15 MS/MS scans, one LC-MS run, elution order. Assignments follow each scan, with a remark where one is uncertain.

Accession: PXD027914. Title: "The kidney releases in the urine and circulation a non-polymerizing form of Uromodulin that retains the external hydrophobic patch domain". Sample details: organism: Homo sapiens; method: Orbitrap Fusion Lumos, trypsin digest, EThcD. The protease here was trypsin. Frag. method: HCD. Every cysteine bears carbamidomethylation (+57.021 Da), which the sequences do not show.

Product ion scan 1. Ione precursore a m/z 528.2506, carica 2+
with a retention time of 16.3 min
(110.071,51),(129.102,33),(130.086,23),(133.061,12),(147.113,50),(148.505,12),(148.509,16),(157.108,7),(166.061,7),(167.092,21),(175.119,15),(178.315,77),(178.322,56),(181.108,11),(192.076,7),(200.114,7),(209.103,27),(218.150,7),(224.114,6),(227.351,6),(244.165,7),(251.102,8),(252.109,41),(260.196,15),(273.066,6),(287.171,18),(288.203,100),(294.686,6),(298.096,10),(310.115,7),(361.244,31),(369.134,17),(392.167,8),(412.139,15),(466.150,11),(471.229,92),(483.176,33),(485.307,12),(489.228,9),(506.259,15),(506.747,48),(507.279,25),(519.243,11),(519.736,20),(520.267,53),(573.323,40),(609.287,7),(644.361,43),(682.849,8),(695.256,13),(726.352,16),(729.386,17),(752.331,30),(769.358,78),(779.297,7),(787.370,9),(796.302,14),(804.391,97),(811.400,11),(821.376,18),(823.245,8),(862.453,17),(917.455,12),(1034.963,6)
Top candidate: (carb)-AHCAPDTLK
Confidence: 90%
Alternatives: none
Monoisotopic mass: 1054.4866 Da
Precursor mass error: +0.1 ppm
Fragment ions: {"147.11": "y1", "260.20": "y2", "361.24": "y3", "573.32": "y5", "644.36": "y6", "804.39": "y7", "471.23": "y8++", "252.11": "b2", "412.14": "b3", "483.18": "b4", "695.26": "b6", "796.30": "b7", "129.10": "y1-H2O", "130.09": "y1-NH3", "787.37": "y7-NH3", "224.11": "a2", "519.24": "parent-H2O++", "519.74": "parent-NH3++", "298.10": "internal HC", "369.13": "internal HCA", "110.07": "immonium H"}

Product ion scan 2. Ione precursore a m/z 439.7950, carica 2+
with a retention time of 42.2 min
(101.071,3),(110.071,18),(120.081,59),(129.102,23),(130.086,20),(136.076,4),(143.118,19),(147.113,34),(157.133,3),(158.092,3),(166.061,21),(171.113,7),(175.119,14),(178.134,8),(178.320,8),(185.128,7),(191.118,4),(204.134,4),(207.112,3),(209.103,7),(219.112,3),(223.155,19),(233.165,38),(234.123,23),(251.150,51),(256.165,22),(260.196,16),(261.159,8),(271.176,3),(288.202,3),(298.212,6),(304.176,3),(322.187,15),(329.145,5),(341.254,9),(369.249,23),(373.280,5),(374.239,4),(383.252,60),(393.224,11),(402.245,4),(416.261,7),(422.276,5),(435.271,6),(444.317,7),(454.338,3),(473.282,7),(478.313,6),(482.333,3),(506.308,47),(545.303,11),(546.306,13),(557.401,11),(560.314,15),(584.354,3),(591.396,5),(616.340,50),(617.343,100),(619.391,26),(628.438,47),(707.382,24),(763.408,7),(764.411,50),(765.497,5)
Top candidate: LHALALIK
Confidence: 95%
Alternatives: none
Monoisotopic mass: 877.5749 Da
Precursor mass error: +0.6 ppm
Specificity: one end was not made by the enzyme
Fragment ions: {"147.11": "y1", "260.20": "y2", "373.28": "y3", "444.32": "y4", "557.40": "y5", "628.44": "y6", "765.50": "y7", "383.25": "y7++", "251.15": "b2", "322.19": "b3", "435.27": "b4", "506.31": "b5", "619.39": "b6", "129.10": "y1-H2O", "130.09": "y1-NH3", "304.18": "b3-H2O", "223.16": "a2", "478.31": "a5", "591.40": "a6", "256.17": "internal ALA", "298.21": "internal LAL", "369.25": "internal ALAL", "393.22": "internal HALA", "110.07": "immonium H"}

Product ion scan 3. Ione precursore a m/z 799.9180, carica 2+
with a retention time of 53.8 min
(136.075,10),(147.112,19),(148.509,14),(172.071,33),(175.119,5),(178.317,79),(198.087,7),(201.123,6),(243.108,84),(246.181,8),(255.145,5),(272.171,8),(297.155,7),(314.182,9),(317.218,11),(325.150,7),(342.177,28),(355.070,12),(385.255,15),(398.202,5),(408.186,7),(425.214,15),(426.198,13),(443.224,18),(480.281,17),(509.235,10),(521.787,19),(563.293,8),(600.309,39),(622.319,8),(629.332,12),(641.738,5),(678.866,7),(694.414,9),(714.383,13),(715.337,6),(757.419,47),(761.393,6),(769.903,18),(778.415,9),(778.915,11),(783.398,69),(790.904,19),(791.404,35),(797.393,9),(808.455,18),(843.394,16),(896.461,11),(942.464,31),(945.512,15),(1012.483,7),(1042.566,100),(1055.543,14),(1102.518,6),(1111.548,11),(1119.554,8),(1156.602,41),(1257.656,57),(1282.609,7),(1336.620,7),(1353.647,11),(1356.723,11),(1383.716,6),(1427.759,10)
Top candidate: (carb)-QAVTNPHNTLYAVK
Confidence: 85%
Alternatives: none
Monoisotopic mass: 1597.8213 Da
Precursor mass error: +0.1 ppm
Fragment ions: {"147.11": "y1", "246.18": "y2", "317.22": "y3", "480.28": "y4", "694.41": "y6", "808.46": "y7", "945.51": "y8", "1042.57": "y9", "521.79": "y9++", "1156.60": "y10", "1257.66": "y11", "629.33": "y11++", "1356.72": "y12", "678.87": "y12++", "1427.76": "y13", "714.38": "y13++", "172.07": "b1", "243.11": "b2", "342.18": "b3", "443.22": "b4", "1119.55": "b10", "1282.61": "b11", "1353.65": "b12", "325.15": "b3-NH3", "425.21": "b4-H2O", "426.20": "b4-NH3", "1102.52": "b10-NH3", "1336.62": "b12-NH3", "314.18": "a3", "790.90": "parent-H2O++", "791.40": "parent-NH3++", "201.12": "internal VT", "563.29": "internal PHNTL", "136.08": "immonium Y"}

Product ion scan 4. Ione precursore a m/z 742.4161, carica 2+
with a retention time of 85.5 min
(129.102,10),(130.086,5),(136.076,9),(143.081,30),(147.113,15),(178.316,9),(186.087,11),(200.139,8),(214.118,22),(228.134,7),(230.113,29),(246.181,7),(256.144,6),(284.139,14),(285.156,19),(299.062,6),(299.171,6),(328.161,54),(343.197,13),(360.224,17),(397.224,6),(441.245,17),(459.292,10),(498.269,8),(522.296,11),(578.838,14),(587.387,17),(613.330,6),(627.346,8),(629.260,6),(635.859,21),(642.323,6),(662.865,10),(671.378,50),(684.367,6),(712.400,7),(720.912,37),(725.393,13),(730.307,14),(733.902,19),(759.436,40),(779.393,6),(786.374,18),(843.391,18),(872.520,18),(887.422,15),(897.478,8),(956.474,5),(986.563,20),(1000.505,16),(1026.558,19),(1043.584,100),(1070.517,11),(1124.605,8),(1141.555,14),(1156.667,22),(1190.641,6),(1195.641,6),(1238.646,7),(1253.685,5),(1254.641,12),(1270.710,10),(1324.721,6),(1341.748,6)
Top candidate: (carb)-VANLGNLGDKVNVK
Confidence: 85%
Alternatives: none
Monoisotopic mass: 1482.8154 Da
Precursor mass error: +1.5 ppm
Fragment ions: {"147.11": "y1", "246.18": "y2", "360.22": "y3", "459.29": "y4", "587.39": "y5", "759.44": "y7", "872.52": "y8", "986.56": "y9", "1043.58": "y10", "522.30": "y10++", "1156.67": "y11", "578.84": "y11++", "1270.71": "y12", "635.86": "y12++", "1341.75": "y13", "671.38": "y13++", "143.08": "b1", "214.12": "b2", "328.16": "b3", "441.25": "b4", "498.27": "b5", "725.39": "b7", "1124.61": "b11", "1238.65": "b12", "129.10": "y1-H2O", "130.09": "y1-NH3", "343.20": "y3-NH3", "1026.56": "y10-NH3", "1253.69": "y12-NH3", "627.35": "y12-NH3++", "1324.72": "y13-NH3", "662.87": "y13-NH3++", "733.90": "parent-NH3++", "186.09": "internal AN", "200.14": "internal NL-CO", "228.13": "internal NL", "285.16": "internal NLG", "299.17": "internal ANL"}

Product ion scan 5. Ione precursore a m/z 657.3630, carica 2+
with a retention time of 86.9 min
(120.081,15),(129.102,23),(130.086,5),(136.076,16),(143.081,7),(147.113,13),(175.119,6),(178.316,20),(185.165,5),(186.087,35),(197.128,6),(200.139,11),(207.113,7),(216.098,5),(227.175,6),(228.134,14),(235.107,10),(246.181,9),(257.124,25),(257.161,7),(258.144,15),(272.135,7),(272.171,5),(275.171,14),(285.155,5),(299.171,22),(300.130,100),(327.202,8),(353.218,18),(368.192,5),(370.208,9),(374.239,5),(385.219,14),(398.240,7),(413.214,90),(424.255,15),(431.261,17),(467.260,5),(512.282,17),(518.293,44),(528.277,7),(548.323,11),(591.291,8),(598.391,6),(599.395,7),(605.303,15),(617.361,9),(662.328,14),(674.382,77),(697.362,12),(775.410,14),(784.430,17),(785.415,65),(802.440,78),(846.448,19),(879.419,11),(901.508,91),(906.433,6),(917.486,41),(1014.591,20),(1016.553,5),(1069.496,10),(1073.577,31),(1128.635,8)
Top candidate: (carb)-AANLVQGVSGVQK
Confidence: 90%
Alternatives: none
Monoisotopic mass: 1312.7099 Da
Precursor mass error: +1.2 ppm
Fragment ions: {"147.11": "y1", "275.17": "y2", "374.24": "y3", "431.26": "y4", "518.29": "y5", "617.36": "y6", "674.38": "y7", "802.44": "y8", "901.51": "y9", "1014.59": "y10", "1128.64": "y11", "186.09": "b2", "300.13": "b3", "413.21": "b4", "512.28": "b5", "697.36": "b7", "129.10": "y1-H2O", "130.09": "y1-NH3", "257.16": "y2-H2O", "258.14": "y2-NH3", "784.43": "y8-H2O", "785.42": "y8-NH3", "272.14": "a3", "385.22": "a4", "200.14": "internal NL-CO", "228.13": "internal NL", "285.16": "internal VQG", "299.17": "internal ANL", "327.20": "internal NLV", "398.24": "internal ANLV"}

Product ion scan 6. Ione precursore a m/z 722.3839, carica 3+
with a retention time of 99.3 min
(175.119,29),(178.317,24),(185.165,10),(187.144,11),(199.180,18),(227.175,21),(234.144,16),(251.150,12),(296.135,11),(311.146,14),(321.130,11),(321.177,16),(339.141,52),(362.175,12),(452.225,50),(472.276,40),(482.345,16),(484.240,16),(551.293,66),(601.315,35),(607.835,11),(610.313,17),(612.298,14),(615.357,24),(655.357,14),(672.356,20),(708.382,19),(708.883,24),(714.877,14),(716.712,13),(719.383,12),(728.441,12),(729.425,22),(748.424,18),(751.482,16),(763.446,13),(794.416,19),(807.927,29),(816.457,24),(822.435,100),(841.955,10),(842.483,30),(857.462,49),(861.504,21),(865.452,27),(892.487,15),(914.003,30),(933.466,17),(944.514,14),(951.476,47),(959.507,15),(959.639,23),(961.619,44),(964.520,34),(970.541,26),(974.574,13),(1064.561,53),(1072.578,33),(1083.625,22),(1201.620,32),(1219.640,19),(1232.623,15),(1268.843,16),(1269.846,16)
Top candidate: (carb)-GTHLVSVGAVHLEPLGAYSSK
Confidence: 75%
Alternatives: none
Fragment ions: {"234.14": "y2", "321.18": "y3", "484.24": "y4", "612.30": "y6", "822.44": "y8", "951.48": "y9", "1064.56": "y10", "1201.62": "y11", "601.32": "y11++", "714.88": "y14++", "807.93": "y16++", "857.46": "y17++", "914.00": "y18++", "655.36": "y19+++", "339.14": "b3", "452.23": "b4", "551.29": "b5", "794.42": "b8", "865.45": "b9", "964.52": "b10", "607.84": "b12++", "672.36": "b13++", "933.47": "y9-H2O", "321.13": "b3-H2O", "719.38": "b7-H2O", "311.15": "a3", "716.71": "parent-NH3+++", "251.15": "internal HL"}

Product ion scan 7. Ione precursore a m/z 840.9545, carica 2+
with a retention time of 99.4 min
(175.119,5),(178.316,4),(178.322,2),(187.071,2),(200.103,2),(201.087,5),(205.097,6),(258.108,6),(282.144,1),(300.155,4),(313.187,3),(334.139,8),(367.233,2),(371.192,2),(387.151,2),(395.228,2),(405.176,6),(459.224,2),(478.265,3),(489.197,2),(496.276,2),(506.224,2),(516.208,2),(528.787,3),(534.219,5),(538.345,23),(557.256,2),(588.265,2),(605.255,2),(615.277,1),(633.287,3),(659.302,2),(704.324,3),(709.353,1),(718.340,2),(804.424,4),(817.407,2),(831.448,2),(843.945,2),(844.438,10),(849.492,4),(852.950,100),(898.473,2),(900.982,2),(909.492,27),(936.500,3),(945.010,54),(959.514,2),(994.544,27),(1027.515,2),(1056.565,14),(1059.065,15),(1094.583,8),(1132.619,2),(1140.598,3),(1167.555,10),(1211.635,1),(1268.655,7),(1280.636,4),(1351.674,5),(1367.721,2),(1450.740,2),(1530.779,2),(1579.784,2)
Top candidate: QALVGALEDLSTHGIR via the M+1 peak
Confidence: 80%
Alternatives: none
Fragment ions: {"175.12": "y1", "898.47": "y8", "1027.52": "y9", "1140.60": "y10", "1211.64": "y11", "1268.66": "y12", "1367.72": "y13", "200.10": "b2", "313.19": "b3", "395.23": "b4-NH3", "831.45": "parent-H2O++"}

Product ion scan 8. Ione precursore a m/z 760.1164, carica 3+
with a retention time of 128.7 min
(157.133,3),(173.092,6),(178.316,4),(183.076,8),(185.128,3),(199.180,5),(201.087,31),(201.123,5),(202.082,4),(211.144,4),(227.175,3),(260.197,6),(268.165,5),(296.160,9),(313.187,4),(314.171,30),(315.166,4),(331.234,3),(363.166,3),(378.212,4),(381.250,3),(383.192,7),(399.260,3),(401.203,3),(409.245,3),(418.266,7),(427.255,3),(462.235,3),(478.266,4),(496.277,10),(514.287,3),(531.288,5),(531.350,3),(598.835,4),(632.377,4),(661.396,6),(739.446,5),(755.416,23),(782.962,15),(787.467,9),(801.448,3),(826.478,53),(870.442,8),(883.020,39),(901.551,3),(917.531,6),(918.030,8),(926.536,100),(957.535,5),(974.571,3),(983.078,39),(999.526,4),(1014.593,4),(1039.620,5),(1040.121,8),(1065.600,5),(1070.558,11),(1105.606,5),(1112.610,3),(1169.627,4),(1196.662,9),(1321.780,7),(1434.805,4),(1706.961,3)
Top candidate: EALLSLSSRPPLNLGAQISALK
Confidence: 90%
Alternatives: none
Monoisotopic mass: 2277.3056 Da
Precursor mass error: +9.5 ppm
Fragment ions: {"260.20": "y2", "331.23": "y3", "418.27": "y4", "531.35": "y5", "787.47": "y8", "1014.59": "y10", "1321.78": "y13", "661.40": "y13++", "739.45": "y14++", "782.96": "y15++", "826.48": "y16++", "883.02": "y17++", "926.54": "y18++", "983.08": "y19++", "1039.62": "y20++", "201.09": "b2", "314.17": "b3", "427.26": "b4", "514.29": "b5", "957.54": "b9", "201.12": "y4-NH3++", "917.53": "y18-H2O++", "918.03": "y18-NH3++", "974.57": "y19-NH3++", "183.08": "b2-H2O", "296.16": "b3-H2O", "409.25": "b4-H2O", "496.28": "b5-H2O", "173.09": "a2", "399.26": "a4", "157.13": "internal AL-CO", "185.13": "internal AL", "199.18": "internal LL-CO", "211.14": "internal PL", "227.18": "internal LL", "313.19": "internal AQI", "1040.12": "y20++ M+1"}

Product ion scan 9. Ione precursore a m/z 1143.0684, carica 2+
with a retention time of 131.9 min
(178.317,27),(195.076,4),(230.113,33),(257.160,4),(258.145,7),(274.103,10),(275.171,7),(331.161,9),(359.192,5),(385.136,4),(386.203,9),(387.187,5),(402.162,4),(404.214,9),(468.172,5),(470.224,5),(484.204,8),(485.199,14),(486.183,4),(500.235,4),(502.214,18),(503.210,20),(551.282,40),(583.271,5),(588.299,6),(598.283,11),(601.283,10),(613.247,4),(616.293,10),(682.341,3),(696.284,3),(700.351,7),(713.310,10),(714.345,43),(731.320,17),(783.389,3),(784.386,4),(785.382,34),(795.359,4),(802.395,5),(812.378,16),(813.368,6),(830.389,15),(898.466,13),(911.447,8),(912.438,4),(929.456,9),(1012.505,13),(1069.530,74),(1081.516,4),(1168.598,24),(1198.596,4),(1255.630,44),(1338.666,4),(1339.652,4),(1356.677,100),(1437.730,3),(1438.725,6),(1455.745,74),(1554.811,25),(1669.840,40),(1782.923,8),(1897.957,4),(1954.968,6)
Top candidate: unassigned

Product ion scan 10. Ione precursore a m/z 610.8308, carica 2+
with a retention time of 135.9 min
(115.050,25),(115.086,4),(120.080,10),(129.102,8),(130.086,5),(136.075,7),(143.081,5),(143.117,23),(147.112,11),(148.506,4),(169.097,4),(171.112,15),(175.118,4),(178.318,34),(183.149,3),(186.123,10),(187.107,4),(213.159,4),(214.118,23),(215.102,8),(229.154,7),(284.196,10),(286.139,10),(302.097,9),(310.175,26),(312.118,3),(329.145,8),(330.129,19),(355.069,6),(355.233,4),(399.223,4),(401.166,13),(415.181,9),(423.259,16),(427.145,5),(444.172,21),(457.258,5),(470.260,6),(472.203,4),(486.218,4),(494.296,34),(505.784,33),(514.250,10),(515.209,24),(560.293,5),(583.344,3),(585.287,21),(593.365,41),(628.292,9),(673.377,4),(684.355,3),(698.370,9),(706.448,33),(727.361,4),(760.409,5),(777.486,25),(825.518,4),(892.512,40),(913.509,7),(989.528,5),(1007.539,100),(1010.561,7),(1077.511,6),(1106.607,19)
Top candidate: (carb)-AVDDAIVALYK
Confidence: 80%
Alternatives: none
Fragment ions: {"147.11": "y1", "310.18": "y2", "423.26": "y3", "494.30": "y4", "593.37": "y5", "706.45": "y6", "777.49": "y7", "892.51": "y8", "1007.54": "y9", "1106.61": "y10", "115.05": "b1", "214.12": "b2", "329.15": "b3", "444.17": "b4", "515.21": "b5", "628.29": "b6", "727.36": "b7", "129.10": "y1-H2O", "130.09": "y1-NH3", "989.53": "y9-H2O", "186.12": "a2", "143.12": "internal VA-CO", "171.11": "internal VA", "187.11": "internal VD-CO", "213.16": "internal IV", "215.10": "internal VD", "284.20": "internal AIV", "302.10": "internal DDA", "330.13": "internal VDD", "355.23": "internal AIVA", "399.22": "internal DAIV", "401.17": "internal VDDA", "415.18": "internal DDAI", "136.08": "immonium Y"}

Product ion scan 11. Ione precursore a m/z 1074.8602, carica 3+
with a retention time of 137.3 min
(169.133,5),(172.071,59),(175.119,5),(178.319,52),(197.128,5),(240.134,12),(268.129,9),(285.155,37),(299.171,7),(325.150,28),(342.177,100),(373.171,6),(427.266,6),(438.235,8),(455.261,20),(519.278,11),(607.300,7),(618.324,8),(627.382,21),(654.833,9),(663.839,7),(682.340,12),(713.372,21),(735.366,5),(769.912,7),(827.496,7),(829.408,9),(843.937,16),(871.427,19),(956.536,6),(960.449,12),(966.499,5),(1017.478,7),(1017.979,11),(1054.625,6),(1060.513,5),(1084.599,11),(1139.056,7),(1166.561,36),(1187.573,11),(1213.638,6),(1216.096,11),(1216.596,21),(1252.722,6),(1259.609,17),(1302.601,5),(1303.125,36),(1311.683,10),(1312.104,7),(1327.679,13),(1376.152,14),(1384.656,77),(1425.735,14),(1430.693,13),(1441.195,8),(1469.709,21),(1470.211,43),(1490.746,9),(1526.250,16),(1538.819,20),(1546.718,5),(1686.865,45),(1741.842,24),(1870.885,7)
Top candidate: (carb)-QLGIYSSVGQLYEPVDKDQVMFYKEDK
Confidence: 90%
Alternatives: none
Monoisotopic mass: 3221.5591 Da
Precursor mass error: -0.1 ppm
Fragment ions: {"519.28": "y4", "682.34": "y5", "829.41": "y6", "960.45": "y7", "1187.57": "y9", "1302.60": "y10", "1430.69": "y11", "1741.84": "y14", "871.43": "y14++", "1870.89": "y15", "1017.48": "y16++", "1166.56": "y19++", "1216.10": "y20++", "1259.61": "y21++", "1303.13": "y22++", "1384.66": "y23++", "1441.20": "y24++", "1469.71": "y25++", "1526.25": "y26++", "172.07": "b1", "285.16": "b2", "342.18": "b3", "455.26": "b4", "618.32": "b5", "373.17": "y3-H2O", "1376.15": "y23-NH3++", "268.13": "b2-NH3", "325.15": "b3-NH3", "438.24": "b4-NH3", "427.27": "a4", "169.13": "internal PV-CO", "197.13": "internal PV", "299.17": "internal GQL", "1017.98": "y16++ M+1", "1216.60": "y20++ M+1", "1470.21": "y25++ M+1"}

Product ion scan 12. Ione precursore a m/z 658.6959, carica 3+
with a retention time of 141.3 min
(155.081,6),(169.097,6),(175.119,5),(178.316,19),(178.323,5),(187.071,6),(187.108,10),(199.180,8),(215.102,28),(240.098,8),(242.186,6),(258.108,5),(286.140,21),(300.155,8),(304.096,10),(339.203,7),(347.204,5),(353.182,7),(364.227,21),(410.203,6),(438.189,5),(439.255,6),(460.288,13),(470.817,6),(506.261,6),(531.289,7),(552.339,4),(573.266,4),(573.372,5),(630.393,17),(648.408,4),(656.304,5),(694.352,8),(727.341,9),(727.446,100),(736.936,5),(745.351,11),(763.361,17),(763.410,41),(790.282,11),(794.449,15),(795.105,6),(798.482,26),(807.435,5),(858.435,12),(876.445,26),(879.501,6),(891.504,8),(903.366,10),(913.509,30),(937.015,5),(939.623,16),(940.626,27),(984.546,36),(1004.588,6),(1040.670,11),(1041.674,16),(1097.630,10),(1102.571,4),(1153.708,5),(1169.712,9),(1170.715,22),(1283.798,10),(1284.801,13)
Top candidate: EQLGYTALIADAPGIITAR via the M+1 peak
Confidence: 99%
Alternatives: none
Monoisotopic mass: 1972.0629 Da
Fragment ions: {"175.12": "y1", "347.20": "y3", "460.29": "y4", "573.37": "y5", "630.39": "y6", "727.45": "y7", "364.23": "y7++", "798.48": "y8", "913.51": "y9", "984.55": "y10", "1097.63": "y11", "258.11": "b2", "763.36": "b7", "876.45": "b8", "240.10": "b2-H2O", "353.18": "b3-H2O", "410.20": "b4-H2O", "573.27": "b5-H2O", "745.35": "b7-H2O", "858.44": "b8-H2O", "155.08": "internal PG", "169.10": "internal AP", "187.07": "internal AD", "300.16": "internal IAD", "339.20": "internal APGI"}

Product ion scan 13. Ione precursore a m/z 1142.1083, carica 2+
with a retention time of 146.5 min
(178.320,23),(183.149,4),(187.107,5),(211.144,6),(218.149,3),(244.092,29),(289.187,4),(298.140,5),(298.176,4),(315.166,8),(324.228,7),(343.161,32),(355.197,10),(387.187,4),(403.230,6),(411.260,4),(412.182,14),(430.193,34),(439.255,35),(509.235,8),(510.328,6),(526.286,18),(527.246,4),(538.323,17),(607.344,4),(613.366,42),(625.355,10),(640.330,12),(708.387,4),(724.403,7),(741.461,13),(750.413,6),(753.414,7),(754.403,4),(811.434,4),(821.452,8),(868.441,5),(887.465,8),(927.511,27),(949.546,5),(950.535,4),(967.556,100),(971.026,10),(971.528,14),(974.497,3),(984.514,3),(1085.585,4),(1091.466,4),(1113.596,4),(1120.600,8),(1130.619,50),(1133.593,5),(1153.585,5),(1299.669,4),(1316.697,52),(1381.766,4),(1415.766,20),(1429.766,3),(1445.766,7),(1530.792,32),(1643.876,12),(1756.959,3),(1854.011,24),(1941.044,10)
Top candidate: (carb)-AEVSPLLDVWYPEKPINAAK
Confidence: 90%
Alternatives: none
Monoisotopic mass: 2282.1947 Da
Precursor mass error: +3.2 ppm
Fragment ions: {"218.15": "y2", "289.19": "y3", "403.23": "y4", "613.37": "y6", "741.46": "y7", "967.56": "y9", "1130.62": "y10", "1316.70": "y11", "1415.77": "y12", "708.39": "y12++", "1530.79": "y13", "1643.88": "y14", "1756.96": "y15", "1854.01": "y16", "927.51": "y16++", "1941.04": "y17", "971.03": "y17++", "244.09": "b2", "343.16": "b3", "430.19": "b4", "527.25": "b5", "640.33": "b6", "753.41": "b7", "868.44": "b8", "1153.59": "b10", "949.55": "y9-H2O", "950.54": "y9-NH3", "1113.60": "y10-NH3", "1299.67": "y11-NH3", "412.18": "b4-H2O", "509.24": "b5-H2O", "315.17": "a3", "1133.59": "parent-NH3++", "183.15": "internal PL-CO", "187.11": "internal VS", "211.14": "internal PL", "298.18": "internal SPL", "324.23": "internal PLL", "355.20": "internal PEK", "411.26": "internal SPLL", "439.26": "internal PLLD", "538.32": "internal PLLDV", "724.40": "internal PLLDVW", "971.53": "y17++ M+1"}

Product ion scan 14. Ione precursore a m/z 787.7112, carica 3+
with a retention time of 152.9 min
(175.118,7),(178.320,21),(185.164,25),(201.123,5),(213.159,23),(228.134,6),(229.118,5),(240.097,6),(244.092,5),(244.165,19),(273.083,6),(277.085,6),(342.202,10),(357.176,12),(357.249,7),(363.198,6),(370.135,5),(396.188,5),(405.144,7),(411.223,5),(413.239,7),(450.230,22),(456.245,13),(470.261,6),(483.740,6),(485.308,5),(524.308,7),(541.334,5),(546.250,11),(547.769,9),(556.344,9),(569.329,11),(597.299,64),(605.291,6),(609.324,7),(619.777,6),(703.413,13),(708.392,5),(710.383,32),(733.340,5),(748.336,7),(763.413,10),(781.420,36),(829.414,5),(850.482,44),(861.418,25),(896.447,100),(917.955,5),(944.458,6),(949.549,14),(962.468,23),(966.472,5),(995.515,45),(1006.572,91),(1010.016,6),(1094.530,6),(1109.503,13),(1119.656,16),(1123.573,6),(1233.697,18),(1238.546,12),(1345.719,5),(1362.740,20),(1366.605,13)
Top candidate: (carb)-DNPIQHLTM(ox)EQVDAIFSSTR
Confidence: 65%
Alternatives: none
Fragment ions: {"175.12": "y1", "363.20": "y3", "450.23": "y4", "597.30": "y5", "710.38": "y6", "781.42": "y7", "896.45": "y8", "995.52": "y9", "1123.57": "y10", "273.08": "b2", "370.14": "b3", "748.34": "b6", "861.42": "b7", "962.47": "b8", "1109.50": "b9", "1238.55": "b10", "619.78": "b10++", "1366.61": "b11", "733.34": "b12++", "763.41": "y7-H2O", "944.46": "b8-H2O", "546.25": "b9-H2O++", "228.13": "internal QV", "277.09": "internal M(ox)E", "357.18": "internal EQV", "405.14": "internal M(ox)EQ"}

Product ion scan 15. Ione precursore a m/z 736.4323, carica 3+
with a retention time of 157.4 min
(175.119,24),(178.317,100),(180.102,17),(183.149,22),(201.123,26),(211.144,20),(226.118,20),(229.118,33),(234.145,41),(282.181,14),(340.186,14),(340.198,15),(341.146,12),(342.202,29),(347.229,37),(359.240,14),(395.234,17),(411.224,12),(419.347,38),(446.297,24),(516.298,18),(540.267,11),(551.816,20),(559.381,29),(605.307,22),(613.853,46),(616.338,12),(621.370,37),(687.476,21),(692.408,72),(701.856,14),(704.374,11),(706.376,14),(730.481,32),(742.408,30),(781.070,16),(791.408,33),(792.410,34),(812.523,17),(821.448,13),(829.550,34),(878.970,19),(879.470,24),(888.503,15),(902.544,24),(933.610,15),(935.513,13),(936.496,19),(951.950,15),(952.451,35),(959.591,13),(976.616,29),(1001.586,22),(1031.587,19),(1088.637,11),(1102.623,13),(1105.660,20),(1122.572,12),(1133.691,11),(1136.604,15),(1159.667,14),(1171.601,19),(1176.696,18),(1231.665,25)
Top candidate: APNKPLAPLEAEFVK(carb)LVLSK
Confidence: 90%
Alternatives: none
Monoisotopic mass: 2206.2725 Da
Precursor mass error: +1.1 ppm
Fragment ions: {"234.15": "y2", "347.23": "y3", "446.30": "y4", "559.38": "y5", "730.48": "y6", "829.55": "y7", "976.62": "y8", "1105.66": "y9", "1176.70": "y10", "621.37": "b6", "692.41": "b7", "395.23": "b8++", "902.54": "b9", "1031.59": "b10", "516.30": "b10++", "1102.62": "b11", "551.82": "b11++", "1231.67": "b12", "616.34": "b12++", "812.52": "y7-NH3", "959.59": "y8-NH3", "1088.64": "y9-NH3", "1159.67": "y10-NH3", "282.18": "internal PLA", "340.19": "internal PLE", "340.20": "internal PNK", "411.22": "internal APLE", "540.27": "internal PLEAE"}